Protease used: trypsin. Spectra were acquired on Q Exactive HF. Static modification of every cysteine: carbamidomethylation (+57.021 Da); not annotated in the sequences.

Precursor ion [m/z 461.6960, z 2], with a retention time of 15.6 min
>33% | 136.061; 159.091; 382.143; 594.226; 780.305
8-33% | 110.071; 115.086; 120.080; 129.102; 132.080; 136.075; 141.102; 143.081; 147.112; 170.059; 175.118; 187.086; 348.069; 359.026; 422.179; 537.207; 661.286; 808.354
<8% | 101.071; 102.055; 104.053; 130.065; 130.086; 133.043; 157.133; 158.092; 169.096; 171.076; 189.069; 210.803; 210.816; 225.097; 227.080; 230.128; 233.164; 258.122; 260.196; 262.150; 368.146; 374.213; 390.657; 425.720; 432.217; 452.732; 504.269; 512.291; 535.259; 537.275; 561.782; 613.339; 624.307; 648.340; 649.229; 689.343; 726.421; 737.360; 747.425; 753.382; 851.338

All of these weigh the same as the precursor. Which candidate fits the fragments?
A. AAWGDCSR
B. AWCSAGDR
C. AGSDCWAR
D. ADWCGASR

It is A, AAWGDCSR. Tally of matched b and y ions: 9 for A, 3 for B, 2 for C and 3 for D.

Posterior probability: 0.99
Matched peaks: {"a2": 115.09, "immonium C(cam)": 133.04, "b2": 143.08, "y1-NH3": 158.09, "immonium W": 159.09, "y1": 175.12, "internal-AW-CO": 230.13, "internal-AW": 258.12, "y2": 262.15, "y6-NH3²⁺": 382.14, "y6²⁺": 390.66, "y3": 422.18, "y4": 537.21, "y5": 594.23, "y6": 780.31, "y7": 851.34}